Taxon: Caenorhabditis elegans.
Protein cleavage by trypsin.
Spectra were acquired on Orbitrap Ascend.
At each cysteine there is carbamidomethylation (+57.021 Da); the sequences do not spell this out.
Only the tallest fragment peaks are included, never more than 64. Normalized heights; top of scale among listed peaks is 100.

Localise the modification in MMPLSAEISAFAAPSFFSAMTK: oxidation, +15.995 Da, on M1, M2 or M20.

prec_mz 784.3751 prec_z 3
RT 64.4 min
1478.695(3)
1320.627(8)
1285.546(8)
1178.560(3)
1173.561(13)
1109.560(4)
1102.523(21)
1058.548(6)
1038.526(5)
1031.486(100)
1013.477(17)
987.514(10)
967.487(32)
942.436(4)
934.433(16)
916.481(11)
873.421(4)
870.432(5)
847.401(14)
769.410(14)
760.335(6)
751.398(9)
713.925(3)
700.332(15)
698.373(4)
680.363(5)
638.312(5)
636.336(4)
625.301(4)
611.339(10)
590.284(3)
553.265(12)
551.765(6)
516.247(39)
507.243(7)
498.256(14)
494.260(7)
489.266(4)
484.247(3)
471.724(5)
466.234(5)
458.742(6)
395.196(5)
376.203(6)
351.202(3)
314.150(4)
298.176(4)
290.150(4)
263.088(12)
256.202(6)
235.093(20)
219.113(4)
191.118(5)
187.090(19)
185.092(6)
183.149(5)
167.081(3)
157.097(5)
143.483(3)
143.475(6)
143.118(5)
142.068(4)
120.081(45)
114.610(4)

Looking at y9^2 at 516.247, b10 at 1031.486 and y10 at 1102.523, the match is with M20, not with M2. Supporting ion data: y9^2 at 516.247, y8 at 934.433 and b10 at 1031.486. Fit: M20, not M1. MMPLSAEISAFAAPSFFSAM[Oxidation]TK, with M20 as the site.

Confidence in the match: high
Identified fragments: y3 (395.196) | y4 (466.234) | y5 (553.265) | y6 (700.332) | y7 (847.401) | y8 (934.433) | y9^2 (516.247) | y10 (1102.523) | y10^2 (551.765) | y11 (1173.561) | y14 (1478.695) | b2 (263.088) | b7 (760.335) | b8 (873.421) | b10 (1031.486) | b11 (1178.560) | b13 (1320.627) | y5-64 (489.266) | y6-64 (636.336) | y8-64 (870.432) | y9-64 (967.487) | y9-64^2 (484.247) | y9-18^2 (507.243) | y10-64 (1038.526) | y11-64 (1109.560) | b9-18 (942.436) | b10-18 (1013.477) | a2 (235.093) | internal-PS-28 (157.097) | internal-PS-18 (167.081) | internal-PS (185.092) | internal-AF-28 (191.118) | internal-AF (219.113) | internal-AFA (290.150) | internal-PLS (298.176) | internal-PLSAE (498.256) | internal-PLSAEI (611.339) | imm. F (120.081)